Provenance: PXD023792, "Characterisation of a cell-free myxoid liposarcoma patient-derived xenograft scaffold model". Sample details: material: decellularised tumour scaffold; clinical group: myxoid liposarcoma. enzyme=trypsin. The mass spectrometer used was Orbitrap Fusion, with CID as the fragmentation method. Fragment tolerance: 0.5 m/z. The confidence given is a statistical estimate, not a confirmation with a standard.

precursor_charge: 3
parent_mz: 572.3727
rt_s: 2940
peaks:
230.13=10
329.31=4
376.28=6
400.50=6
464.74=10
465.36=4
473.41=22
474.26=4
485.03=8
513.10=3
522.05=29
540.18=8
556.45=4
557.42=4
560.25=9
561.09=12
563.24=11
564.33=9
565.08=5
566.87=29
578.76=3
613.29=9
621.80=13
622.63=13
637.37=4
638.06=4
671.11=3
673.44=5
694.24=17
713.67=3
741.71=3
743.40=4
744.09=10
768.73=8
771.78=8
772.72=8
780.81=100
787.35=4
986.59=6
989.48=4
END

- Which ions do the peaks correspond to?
  376.28 = y1 +K(+229.16); 473.41 = y2 +P; 560.25 = y3 +S; 673.44 = y4 +L; 787.35 = y5 +N; 637.37 = y7++ +K(+229.16)E; 694.24 = y8++ +I; 329.31 = b1 +(+229.16)-V; 400.50 = b3++ +IK(+229.16); 464.74 = b4++ +E; 522.05 = b5++ +N; 621.80 = b7++ +LS; 613.29 = b7-H2O++ or b7-NH3++; 474.26 = y2 isotope

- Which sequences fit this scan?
  (+229.16)-VIK(+229.16)ENLSPK(+229.16) (almost certain, 99%)

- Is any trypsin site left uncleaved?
  1, on the C-terminal side of K3.